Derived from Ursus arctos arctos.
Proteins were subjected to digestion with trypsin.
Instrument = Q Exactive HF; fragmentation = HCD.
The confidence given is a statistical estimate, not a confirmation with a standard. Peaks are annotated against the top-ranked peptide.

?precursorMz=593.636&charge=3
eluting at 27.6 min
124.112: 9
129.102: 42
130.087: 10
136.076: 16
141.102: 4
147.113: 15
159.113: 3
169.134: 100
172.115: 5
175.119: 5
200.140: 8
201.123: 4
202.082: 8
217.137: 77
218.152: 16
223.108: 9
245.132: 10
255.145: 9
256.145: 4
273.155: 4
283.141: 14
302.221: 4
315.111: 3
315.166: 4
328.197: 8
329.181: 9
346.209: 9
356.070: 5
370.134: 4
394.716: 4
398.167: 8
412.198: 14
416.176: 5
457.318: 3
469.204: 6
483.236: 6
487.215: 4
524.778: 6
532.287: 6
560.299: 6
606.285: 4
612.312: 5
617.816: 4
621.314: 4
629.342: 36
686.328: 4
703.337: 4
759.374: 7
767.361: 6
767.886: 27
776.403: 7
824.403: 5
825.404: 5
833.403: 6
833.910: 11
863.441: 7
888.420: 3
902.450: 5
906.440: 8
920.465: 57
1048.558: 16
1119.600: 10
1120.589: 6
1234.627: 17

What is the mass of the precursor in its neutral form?
With 1.00728 as the proton mass, (m/z − 1.00728) × 3 = 1777.886 Da.

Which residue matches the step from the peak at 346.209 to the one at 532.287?
Between the peaks lies a gap of 186.078, matching tryptophan (W), for which the residue mass is 186.079.

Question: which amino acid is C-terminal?
K = lysine.

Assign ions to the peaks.
147.113 y1, 218.152 y2, 346.209 y3, 532.287 y4, 629.342 y5, 776.403 y6, 863.441 y7, 920.465 y8, 1048.558 y9, 524.778 y9^2, 1119.600 y10, 560.299 y10^2, 1234.627 y11, 617.816 y11^2, 767.886 y15^2, 833.403 y16^2, 245.132 b2, 129.102 y1-H2O, 130.087 y1-NH3, 200.140 y2-H2O, 201.123 y2-NH3, 328.197 y3-H2O, 329.181 y3-NH3, 612.312 y5-NH3, 759.374 y6-NH3, 902.450 y8-H2O, 824.403 y16-H2O^2, 217.137 a2, 202.082 internal GGS, 255.145 internal KGS-H2O, 273.155 internal KGS, 315.166 internal DAK, 412.198 internal PWQ, 483.236 internal PWQA, 833.910 y16^2 M+1

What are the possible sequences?
IMGGSVDAKGSFPWQAK - 99%

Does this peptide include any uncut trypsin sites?
missed=1; after K9.

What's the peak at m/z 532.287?
The peak at m/z 532.287 is the ion y4, which here means the last 4 residues (WQAK), charge 1+.

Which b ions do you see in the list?
b2.